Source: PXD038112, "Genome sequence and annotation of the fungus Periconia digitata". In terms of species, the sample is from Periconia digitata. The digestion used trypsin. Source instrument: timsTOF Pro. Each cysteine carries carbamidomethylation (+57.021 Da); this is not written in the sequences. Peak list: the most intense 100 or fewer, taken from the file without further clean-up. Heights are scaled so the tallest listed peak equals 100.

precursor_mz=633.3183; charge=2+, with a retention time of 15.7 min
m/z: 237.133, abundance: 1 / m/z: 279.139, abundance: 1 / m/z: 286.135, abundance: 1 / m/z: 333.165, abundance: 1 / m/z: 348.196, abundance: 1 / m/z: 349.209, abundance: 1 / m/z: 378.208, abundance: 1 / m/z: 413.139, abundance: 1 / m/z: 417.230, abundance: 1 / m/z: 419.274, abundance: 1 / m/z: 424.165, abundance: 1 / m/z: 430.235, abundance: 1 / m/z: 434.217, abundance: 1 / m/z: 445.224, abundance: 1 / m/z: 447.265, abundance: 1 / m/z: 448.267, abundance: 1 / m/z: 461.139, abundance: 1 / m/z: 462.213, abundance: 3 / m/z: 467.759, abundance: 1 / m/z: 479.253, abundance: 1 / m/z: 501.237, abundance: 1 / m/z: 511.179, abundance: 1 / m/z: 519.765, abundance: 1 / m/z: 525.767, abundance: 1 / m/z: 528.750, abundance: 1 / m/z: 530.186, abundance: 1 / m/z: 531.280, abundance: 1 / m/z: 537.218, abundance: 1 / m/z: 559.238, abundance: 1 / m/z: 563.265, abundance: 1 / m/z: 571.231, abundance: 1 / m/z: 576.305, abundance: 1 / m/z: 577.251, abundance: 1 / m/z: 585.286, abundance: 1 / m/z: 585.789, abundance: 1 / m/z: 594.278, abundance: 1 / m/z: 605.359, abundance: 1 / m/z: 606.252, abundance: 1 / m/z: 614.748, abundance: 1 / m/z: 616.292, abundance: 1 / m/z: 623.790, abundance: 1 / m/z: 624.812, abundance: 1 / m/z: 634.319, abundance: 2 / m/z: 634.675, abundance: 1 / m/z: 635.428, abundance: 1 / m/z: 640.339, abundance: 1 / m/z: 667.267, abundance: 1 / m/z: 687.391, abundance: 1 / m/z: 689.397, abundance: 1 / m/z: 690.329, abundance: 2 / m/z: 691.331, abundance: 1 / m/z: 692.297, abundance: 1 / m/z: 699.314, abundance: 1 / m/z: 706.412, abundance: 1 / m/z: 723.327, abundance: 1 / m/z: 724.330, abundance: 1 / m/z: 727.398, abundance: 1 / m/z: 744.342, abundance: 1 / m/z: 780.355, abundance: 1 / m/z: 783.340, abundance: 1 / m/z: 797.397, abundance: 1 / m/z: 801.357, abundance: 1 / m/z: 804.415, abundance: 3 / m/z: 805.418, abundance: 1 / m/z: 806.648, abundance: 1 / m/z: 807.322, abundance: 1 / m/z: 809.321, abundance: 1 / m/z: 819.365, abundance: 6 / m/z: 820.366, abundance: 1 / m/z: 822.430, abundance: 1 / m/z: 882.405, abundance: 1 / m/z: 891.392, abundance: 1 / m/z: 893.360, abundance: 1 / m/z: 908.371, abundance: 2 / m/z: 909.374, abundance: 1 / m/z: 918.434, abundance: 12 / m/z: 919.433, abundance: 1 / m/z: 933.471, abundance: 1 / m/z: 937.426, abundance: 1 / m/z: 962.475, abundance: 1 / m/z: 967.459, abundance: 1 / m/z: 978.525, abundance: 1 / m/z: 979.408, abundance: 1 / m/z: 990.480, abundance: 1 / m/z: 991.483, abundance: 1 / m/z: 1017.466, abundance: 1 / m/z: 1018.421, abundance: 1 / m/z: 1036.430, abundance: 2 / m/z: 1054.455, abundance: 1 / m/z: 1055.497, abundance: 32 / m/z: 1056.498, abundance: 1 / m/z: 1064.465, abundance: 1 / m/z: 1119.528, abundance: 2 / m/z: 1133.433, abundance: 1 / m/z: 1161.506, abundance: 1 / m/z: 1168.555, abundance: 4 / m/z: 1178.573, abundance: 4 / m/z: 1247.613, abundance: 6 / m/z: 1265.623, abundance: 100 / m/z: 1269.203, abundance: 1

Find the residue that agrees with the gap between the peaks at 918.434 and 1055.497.
The step is 137.063; histidine (H) has residue mass 137.059 and matches it.

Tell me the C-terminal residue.
K, lysine.

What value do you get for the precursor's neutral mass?
1264.622 Da = 2 × (m/z − 1.00728).

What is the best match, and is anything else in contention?
* PIHVELDEGEK 0.99

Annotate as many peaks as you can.
348.196 is b_3, 419.274 is a_4, 447.265 is b_4, 448.267 is b_4 isotope, 462.213 is y_4, 559.238 is y_5-H2O, 576.305 is b_5, 577.251 is y_5, 624.812 is precursor-NH3++, 689.397 is b_6, 690.329 is y_6, 691.331 is y_6 isotope, 801.357 is y_7-H2O, 804.415 is b_7, 805.418 is b_7 isotope, 819.365 is y_7, 820.366 is y_7 isotope, 918.434 is y_8, 919.433 is y_8 isotope, 933.471 is b_8, 990.480 is b_9, 991.483 is b_9 isotope, 1055.497 is y_9, 1056.498 is y_9 isotope, 1119.528 is b_10, 1168.555 is y_10, 1265.623 is precursor

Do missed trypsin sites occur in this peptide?
None were missed.